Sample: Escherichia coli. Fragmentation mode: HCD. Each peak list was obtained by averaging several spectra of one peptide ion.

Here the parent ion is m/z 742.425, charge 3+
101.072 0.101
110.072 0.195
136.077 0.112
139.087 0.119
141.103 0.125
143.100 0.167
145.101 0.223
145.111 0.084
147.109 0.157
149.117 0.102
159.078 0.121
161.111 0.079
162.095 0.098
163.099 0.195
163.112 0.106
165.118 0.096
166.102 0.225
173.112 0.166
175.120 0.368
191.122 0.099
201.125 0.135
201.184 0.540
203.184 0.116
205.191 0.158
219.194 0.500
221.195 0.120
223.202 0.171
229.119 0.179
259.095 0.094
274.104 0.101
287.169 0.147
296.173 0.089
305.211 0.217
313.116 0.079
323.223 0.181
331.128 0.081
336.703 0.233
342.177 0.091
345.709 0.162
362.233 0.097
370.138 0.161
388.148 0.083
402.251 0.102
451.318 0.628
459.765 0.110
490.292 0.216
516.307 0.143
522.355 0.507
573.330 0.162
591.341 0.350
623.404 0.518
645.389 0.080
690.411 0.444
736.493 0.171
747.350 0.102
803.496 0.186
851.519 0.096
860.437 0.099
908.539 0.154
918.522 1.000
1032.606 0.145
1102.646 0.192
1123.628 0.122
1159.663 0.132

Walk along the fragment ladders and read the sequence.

Precursor (3+) at m/z 742.425: neutral mass 2224.253 Da.

y ions: C-terminus first, starting mass water plus a proton (19.018):
y1 451.318: +432.300 = K(+304.21)
y2 522.355: +71.037 = A
y3 623.404: +101.049 = T
y4 736.493: +113.089 = L/I
y5 851.519: +115.026 = D
y6 908.539: +57.020 = G
y? 1123.628: +215.089 = possibly N + T, or Q + S (order not shown)
Last y -> MH+ (whole peptide): 1101.63 = residues not identified by this step

The b series goes from the N-terminus, and its starting value is a proton (1.007):
b1 362.233: +361.226 = G with the terminal +304.21
b2 490.292: +128.059 = Q
b3 591.341: +101.049 = T
b4 690.411: +99.070 = V
b5 803.496: +113.085 = L/I
b6 918.522: +115.026 = D
b8 1102.646: +184.124 = possibly A + L/I (order not shown)
b9 1159.663: +57.017 = G

b 1159.663 plus y 908.539 differs from the neutral mass plus two protons by 158.07 = possibly A + S, or G + T (order not shown)

Partial sequence: (itraq8)-GQTVLD(184.124 Da)G(158.07 Da)GDLTAK(itraq8). I and L are not distinguished.

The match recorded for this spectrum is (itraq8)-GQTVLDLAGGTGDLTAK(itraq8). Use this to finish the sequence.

LA weighs 184.121, for the gap of 184.124.
GT weighs 158.069, for the gap of 158.07.
Whole peptide: calculated 2224.252 Da, measured 2224.253.

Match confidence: 0.99
Matched peaks: 101.072 Imm-Q, 159.078 internal GT, 201.125 internal TV, 229.119 internal LD, 274.104 internal TGD, 305.211 intact tag, 331.128 internal GTGD, 362.233 b1+, 451.318 y1+, 490.292 b2+, 522.355 y2+, 573.330 b3-H2O+, 591.341 b3+, 623.404 y3+, 690.411 b4+, 736.493 y4+, 803.496 b5+, 851.519 y5+, 908.539 y6+, 918.522 b6+, 1102.646 b8+, 1123.628 y9+, 1159.663 b9+